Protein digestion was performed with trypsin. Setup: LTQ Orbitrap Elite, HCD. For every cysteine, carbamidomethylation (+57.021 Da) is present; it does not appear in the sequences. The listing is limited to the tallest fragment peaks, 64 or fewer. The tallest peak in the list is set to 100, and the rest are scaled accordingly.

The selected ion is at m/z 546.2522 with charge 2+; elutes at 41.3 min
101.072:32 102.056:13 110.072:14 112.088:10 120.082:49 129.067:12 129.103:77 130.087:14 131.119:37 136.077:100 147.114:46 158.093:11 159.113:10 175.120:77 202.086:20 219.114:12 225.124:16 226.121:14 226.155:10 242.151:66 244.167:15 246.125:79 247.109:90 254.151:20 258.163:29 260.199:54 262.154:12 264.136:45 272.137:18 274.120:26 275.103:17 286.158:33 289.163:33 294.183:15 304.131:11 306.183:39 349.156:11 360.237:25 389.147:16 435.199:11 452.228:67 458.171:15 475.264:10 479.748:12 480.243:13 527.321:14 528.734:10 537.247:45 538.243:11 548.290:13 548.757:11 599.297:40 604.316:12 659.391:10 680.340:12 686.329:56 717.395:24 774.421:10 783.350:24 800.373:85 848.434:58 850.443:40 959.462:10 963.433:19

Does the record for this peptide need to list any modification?
Nope.

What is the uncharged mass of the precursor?
1090.490 Da, obtained as 2 × (m/z − 1.00728).

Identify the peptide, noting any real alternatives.
QYNSFYNR
Confidence in the match: high, 99%

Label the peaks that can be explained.
175.120	y(1)
289.163	y(2)
452.228	y(3)
599.297	y(4)
686.329	y(5)
800.373	y(6)
963.433	y(7)
158.093	y(1)-NH3
272.137	y(2)-NH3
435.199	y(3)-NH3
783.350	y(6)-NH3
274.120	b(2)-H2O
275.103	b(2)-NH3
389.147	b(3)-NH3
101.072	a(1)
264.136	a(2)
537.247	prec-H2O 2+
349.156	int. NSF
112.088	immonium R-NH3
120.082	immonium F
136.077	immonium Y

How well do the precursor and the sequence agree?
The deviation from the calculated m/z of 546.2489 is +6.1 ppm.

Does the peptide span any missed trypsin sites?
Count: 0.